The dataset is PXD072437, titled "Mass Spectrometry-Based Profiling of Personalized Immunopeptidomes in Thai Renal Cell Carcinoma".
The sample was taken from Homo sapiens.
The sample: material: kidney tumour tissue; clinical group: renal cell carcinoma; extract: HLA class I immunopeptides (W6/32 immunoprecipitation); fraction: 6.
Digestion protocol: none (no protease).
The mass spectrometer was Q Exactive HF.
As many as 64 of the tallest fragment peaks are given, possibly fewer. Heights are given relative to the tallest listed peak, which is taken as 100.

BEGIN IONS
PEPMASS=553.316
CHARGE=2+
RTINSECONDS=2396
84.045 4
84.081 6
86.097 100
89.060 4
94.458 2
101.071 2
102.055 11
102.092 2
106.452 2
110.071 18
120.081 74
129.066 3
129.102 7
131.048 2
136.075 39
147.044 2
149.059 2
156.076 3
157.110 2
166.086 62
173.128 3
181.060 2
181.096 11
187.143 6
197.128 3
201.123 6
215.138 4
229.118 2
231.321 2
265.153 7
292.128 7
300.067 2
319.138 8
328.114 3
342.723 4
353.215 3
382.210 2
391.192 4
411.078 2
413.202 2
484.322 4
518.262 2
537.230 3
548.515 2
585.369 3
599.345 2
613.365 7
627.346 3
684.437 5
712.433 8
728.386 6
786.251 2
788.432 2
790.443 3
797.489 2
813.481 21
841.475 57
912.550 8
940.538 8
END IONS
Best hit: LTLREVEVF (confidence 99%)
Mods: none; Calculated mass: 1104.6179 Da; Matched intensity: 69%; Bonds covered: 6 of 8; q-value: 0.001; Neutral mass: 1104.617 Da
Matched peaks: 86.10 = immonium L/I, 120.08 = immonium F, 166.09 = y1, 841.48 = b7, 813.48 = a7, 102.06 = immonium E, 940.54 = b8, 912.55 = a8, 712.43 = b6, 613.37 = b5, 265.15 = y2, 201.12 = int EV-CO, 187.14 = a2, 684.44 = a6, 84.05 = immonium E-H2O, 484.32 = b4, 215.14 = b2, 197.13 = b2-H2O, 585.37 = a5, 229.12 = int EV